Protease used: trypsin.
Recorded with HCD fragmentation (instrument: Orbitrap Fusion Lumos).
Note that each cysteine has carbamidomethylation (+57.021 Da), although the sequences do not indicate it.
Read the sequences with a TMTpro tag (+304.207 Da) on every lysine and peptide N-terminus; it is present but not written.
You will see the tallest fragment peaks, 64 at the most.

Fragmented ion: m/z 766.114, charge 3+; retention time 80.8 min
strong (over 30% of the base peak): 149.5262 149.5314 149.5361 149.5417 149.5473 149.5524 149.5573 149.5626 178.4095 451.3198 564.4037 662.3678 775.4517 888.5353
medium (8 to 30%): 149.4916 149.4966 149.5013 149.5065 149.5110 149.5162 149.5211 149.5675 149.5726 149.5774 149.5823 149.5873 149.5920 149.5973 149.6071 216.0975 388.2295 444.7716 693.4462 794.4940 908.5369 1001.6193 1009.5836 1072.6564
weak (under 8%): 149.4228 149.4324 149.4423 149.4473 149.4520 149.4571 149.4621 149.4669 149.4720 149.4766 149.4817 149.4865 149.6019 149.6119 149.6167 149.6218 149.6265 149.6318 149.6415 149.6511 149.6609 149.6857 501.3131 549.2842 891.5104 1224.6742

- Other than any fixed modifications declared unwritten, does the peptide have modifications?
  Yes. Modification list: deamidation on N1.

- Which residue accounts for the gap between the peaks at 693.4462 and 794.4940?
  gap=101.0478; residue=threonine (T); residue mass=101.0477

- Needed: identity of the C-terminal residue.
  K = lysine.

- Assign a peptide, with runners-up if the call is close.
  {"N(deam)EIIILANTTNTELK": 0.95}

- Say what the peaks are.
  451.3198 → y1
549.2842 → b2
564.4037 → y2
662.3678 → b3
693.4462 → y3
775.4517 → b4
794.4940 → y4
888.5353 → b5
891.5104 → y5-NH3
908.5369 → y5
1001.6193 → b6
1009.5836 → y6
1072.6564 → b7
1224.6742 → y8